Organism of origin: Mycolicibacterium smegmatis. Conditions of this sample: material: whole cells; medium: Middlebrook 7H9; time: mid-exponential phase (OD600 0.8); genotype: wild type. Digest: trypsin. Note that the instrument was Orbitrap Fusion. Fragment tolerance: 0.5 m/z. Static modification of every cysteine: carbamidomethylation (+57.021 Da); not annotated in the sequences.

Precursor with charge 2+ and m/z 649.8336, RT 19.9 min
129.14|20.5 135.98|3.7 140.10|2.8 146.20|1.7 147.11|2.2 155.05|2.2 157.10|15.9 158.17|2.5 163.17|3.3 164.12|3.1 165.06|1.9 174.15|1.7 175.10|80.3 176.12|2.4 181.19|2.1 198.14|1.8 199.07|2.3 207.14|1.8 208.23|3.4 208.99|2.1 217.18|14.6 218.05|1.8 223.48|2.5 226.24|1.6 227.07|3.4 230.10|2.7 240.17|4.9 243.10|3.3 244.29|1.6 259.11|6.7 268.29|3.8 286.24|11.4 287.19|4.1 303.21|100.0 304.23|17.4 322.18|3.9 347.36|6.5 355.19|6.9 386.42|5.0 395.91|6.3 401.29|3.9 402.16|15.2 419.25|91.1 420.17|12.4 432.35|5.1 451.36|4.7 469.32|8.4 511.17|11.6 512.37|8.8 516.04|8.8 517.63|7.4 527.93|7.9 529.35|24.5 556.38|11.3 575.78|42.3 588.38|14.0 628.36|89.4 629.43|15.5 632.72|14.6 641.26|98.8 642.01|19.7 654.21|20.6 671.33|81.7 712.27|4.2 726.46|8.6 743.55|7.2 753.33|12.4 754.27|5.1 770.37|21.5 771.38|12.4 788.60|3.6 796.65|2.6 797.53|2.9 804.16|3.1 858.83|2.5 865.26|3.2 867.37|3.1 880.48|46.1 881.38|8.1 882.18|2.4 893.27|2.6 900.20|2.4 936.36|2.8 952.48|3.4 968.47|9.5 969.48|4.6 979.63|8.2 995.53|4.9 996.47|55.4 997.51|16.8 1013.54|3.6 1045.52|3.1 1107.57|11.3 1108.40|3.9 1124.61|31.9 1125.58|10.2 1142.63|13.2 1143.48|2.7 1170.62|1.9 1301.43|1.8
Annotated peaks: {"129.14": "a1", "157.10": "y1-18", "175.10": "y1", "286.24": "b2-18 or y2-17", "303.21": "y2", "304.23": "b2", "401.29": "b3-18", "402.16": "b3-17", "419.25": "b3", "420.17": "b3 isotope", "432.35": "y3", "529.35": "y4", "556.38": "b4", "628.36": "y5", "629.43": "y5 isotope", "641.26": "precursor-18^2+", "654.21": "b5-17", "671.33": "b5", "726.46": "y6-17", "743.55": "y6", "753.33": "b6-17", "754.27": "b6-17 isotope", "770.37": "b6", "771.38": "b6 isotope", "867.37": "b7", "880.48": "y7", "881.38": "y7 isotope", "968.47": "a8", "995.53": "y8", "996.47": "b8", "997.51": "b8 isotope", "1107.57": "b9-17", "1108.40": "b9-17 isotope", "1124.61": "b9", "1142.63": "y9", "1143.48": "y9 isotope"}
Shortlist: {"RFDHDVPEKR": "99%"}
PTMs: none; Elemental formula: C56H87N19O17; Mass error: -0.1 ppm; Cleavages seen: 9 of 9; Protein match: Fatty acid synthase (MSMEI_4637, I7GCU8); Protein positions: 3059-3068; Protein's organism: Mycolicibacterium smegmatis; Measured neutral mass: 1297.653 Da; Residues the ladder does not order: none